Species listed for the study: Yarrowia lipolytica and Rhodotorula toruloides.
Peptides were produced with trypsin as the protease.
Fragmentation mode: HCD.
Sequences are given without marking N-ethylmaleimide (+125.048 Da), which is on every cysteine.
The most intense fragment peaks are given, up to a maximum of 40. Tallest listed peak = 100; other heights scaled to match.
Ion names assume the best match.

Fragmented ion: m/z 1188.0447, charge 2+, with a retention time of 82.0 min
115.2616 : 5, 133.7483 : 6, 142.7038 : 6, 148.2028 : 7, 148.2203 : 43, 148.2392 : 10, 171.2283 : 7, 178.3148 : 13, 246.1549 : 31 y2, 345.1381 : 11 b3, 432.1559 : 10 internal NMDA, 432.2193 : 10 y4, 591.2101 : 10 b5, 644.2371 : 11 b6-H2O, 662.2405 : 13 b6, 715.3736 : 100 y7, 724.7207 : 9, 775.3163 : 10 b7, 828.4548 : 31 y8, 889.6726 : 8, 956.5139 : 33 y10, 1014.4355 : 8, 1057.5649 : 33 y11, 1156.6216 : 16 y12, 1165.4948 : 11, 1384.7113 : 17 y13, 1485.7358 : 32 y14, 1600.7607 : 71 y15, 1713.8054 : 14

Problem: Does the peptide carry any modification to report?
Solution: No.

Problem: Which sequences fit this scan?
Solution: TENMDAIDTCVTGALPSVADAR (prob. 0.99)

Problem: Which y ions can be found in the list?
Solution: y2, y4, y7, y8, y10, y11, y12, y13, y14 and y15.

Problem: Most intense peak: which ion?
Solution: Peak m/z 715.3736 -> y7: the last 7 residues (PSVADAR), charge 1+.

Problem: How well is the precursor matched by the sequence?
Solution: -1.4 ppm, based on a calculated m/z of 1188.0463.

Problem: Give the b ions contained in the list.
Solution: b3, b5, b6 and b7.